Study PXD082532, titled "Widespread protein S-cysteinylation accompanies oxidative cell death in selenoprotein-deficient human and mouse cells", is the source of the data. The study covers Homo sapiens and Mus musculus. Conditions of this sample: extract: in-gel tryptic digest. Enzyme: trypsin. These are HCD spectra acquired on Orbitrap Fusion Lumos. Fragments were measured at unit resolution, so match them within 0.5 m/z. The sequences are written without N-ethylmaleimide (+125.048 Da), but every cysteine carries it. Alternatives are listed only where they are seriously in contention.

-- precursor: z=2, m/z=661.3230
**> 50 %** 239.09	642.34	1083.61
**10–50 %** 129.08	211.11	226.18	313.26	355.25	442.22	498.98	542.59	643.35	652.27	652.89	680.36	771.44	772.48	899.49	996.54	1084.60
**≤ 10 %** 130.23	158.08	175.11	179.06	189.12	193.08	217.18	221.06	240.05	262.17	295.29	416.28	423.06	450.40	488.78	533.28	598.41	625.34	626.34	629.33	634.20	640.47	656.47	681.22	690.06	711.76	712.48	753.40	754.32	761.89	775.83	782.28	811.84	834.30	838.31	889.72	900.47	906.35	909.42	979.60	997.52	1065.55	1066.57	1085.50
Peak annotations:
- 642.34: y5
- 239.09: b2
- 1083.61: y9
- 643.35: y5 M+1
- 652.27: precursor-H2O++
- 1084.60: y9 M+1
- 771.44: y6
- 680.36: b6
- 542.59: y9++
- 498.98: y8++
- 211.11: a2
- 996.54: y8
- 772.48: y6 M+1
- 899.49: y7
- 416.28: y3
- 681.22: b6 M+1
- 175.11: y1
- 221.06: b2-H2O
- 1065.55: y9-H2O
- 423.06: b4
- 753.40: y6-H2O
- 533.28: b5-H2O
- 625.34: y5-NH3
- 450.40: y7++
- 997.52: y8 M+1
- 979.60: y8-NH3
- 158.08: y1-NH3
- 906.35: b8
ID: SESPKEPEQLR and a sodium ion in place of a proton (+21.982 Da), position not fixed by the fragments
Certainty: 0.90
Precursor neutral mass: 1320.631 Da